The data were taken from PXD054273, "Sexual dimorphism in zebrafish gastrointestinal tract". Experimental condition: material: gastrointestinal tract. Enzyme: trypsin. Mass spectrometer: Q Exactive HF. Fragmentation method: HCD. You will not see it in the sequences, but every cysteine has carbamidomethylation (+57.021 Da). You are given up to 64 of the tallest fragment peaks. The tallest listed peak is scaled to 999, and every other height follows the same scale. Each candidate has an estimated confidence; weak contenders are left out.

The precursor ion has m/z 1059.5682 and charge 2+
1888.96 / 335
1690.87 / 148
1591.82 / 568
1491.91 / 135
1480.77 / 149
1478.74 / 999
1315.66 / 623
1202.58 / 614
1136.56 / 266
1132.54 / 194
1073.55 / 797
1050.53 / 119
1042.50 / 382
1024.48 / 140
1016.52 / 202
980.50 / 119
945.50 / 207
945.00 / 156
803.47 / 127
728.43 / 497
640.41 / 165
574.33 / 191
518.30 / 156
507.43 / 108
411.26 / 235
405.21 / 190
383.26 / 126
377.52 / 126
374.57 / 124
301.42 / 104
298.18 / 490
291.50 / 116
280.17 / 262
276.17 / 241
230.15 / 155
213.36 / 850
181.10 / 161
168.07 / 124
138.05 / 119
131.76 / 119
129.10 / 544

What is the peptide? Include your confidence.
- TKPTVIYLEGCQPILETR (prob. 0.98)

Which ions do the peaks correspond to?
m/z 230.15: b2
m/z 276.17: y2
m/z 280.17: internal PTV-18
m/z 298.18: internal PTV
m/z 405.21: y3
m/z 411.26: internal PTVI
m/z 518.30: y4
m/z 574.33: internal PTVIY
m/z 640.41: b6
m/z 728.43: y6
m/z 803.47: b7
m/z 945.00: y16^2
m/z 945.50: y16^2 M+1
m/z 1016.52: y8
m/z 1073.55: y9
m/z 1202.58: y10
m/z 1315.66: y11
m/z 1478.74: y12
m/z 1591.82: y13
m/z 1690.87: y14
m/z 1888.96: y16